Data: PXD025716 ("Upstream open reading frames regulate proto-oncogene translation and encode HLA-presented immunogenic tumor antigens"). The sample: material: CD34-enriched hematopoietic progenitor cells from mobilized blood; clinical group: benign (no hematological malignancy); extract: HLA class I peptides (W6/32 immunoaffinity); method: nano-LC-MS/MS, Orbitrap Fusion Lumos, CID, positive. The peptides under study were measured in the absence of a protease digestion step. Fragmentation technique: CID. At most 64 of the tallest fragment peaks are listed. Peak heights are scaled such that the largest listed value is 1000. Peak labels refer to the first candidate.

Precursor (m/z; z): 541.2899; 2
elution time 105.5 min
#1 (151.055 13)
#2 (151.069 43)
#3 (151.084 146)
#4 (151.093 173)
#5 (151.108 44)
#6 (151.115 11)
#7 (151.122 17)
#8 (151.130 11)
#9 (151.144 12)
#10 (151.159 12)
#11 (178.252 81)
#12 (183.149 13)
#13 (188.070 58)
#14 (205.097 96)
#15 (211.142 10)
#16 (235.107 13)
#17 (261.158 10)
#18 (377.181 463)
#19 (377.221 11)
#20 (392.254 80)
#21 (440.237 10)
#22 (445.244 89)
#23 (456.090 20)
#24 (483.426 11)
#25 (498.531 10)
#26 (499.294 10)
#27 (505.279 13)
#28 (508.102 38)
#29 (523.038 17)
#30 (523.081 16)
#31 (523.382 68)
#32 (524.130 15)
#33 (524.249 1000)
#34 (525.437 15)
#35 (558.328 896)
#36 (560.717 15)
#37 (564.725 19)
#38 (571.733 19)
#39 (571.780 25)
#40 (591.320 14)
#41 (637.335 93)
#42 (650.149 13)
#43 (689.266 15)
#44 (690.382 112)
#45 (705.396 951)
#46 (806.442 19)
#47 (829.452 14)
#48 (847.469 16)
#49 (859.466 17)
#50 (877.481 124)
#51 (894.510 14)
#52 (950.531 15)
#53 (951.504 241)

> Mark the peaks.
| m/z | ion |
|---|---|
| 183.15 | int(PI-CO) |
| 205.10 | y1+ |
| 211.14 | int(PI) |
| 235.11 | b2+ |
| 261.16 | int(IF) |
| 377.18 | y3+ |
| 445.24 | b4+ |
| 524.25 | y4+ |
| 558.33 | b5+ |
| 637.34 | y5+ |
| 705.40 | b6+ |
| 806.44 | b7+ |
| 829.45 | y7-H2O+ |
| 847.47 | y7+ |
| 859.47 | b8-H2O+ |
| 877.48 | b8+ |

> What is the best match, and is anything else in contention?
AYPIIFTAW [0.99]